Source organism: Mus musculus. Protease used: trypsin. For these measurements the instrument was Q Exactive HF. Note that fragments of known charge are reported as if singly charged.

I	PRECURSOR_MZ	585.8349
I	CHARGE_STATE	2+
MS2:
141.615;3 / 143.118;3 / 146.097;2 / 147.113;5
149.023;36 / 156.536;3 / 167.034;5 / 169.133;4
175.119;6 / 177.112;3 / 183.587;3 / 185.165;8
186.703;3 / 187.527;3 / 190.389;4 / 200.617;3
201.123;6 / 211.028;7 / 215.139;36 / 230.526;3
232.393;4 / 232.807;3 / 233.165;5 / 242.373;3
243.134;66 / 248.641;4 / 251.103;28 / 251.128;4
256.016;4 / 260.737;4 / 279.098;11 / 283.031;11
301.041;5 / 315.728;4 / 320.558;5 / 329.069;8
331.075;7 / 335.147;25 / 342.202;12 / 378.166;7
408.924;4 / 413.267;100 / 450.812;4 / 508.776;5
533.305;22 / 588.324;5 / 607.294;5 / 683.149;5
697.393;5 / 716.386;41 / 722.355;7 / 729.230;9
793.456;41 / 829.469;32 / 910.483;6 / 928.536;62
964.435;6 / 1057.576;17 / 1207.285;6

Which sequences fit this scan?
IEVIQNLWR, 0.99

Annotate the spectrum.
y1 = 175.119, a2 = 215.139, b2 = 243.134, b3 = 342.202, y4 = 588.324, b6 = 697.393, y5 = 716.386, y6 = 829.469, y7 = 928.536, y8 = 1057.576